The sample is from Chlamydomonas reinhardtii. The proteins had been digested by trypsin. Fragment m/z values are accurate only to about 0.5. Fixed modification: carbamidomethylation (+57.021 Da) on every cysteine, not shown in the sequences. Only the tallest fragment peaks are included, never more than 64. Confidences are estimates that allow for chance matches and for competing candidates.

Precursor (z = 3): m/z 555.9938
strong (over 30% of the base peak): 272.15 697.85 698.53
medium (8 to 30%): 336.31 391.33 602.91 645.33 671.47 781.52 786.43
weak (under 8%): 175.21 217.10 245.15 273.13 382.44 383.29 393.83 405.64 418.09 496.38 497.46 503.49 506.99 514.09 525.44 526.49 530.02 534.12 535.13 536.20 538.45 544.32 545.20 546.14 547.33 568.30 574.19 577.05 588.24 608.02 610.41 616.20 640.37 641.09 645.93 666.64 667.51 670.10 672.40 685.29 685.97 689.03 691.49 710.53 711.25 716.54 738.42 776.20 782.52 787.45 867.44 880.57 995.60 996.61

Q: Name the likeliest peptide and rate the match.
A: RLLLNNGVDPADLKK (high)

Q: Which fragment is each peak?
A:
503.49,y4
671.47,y6
336.31,y6^2
786.43,y7
393.83,y7^2
698.53,y13^2
383.29,b3
496.38,b4
610.41,b5
781.52,b7
391.33,b7^2
880.57,b8
995.60,b9
672.40,y6+i
782.52,b7+i
787.45,y7+i
996.61,b9+i

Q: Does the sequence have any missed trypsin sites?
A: Yes, 2; the enzyme did not cut after R1 and K14.

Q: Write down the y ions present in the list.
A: y4, y6, y7 and y13.